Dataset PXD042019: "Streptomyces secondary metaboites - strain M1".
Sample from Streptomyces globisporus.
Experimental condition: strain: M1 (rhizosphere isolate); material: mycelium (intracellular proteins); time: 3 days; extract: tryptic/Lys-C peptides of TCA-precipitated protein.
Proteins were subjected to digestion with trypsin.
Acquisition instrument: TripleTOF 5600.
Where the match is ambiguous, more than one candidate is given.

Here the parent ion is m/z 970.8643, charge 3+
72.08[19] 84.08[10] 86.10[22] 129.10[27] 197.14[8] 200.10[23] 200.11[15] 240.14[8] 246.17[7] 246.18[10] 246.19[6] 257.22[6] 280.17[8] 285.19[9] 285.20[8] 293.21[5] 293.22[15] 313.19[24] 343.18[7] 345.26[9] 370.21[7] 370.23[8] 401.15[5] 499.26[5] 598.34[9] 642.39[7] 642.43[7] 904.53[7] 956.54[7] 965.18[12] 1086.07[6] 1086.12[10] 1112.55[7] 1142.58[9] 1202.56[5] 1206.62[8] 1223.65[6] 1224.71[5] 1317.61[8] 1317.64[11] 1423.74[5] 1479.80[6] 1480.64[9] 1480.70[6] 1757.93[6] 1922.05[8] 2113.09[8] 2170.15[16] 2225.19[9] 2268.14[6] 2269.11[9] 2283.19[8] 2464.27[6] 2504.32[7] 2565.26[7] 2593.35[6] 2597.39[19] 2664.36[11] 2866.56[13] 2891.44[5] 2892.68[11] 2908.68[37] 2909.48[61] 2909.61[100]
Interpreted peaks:
| m/z | ion |
|---|---|
| 72.08 | imm V |
| 84.08 | imm K-NH3 |
| 86.10 | imm L/I |
| 129.10 | y1-H2O |
| 200.11 | b2 |
| 246.18 | y2 |
| 285.19 | a3 |
| 313.19 | b3 |
| 370.21 | b4 |
| 642.43 | y6 |
| 965.18 | p-NH3^3 |
| 1086.07 | y19^2 |
| 2269.11 | b20 |
Peptide: (+43.01)-GVLGEKLGMTQVWDENNRVVPVTVVK
Confidence: very low, 35%
Other contenders: anything else - medium, 65%
Neutral mass: 2909.571 Da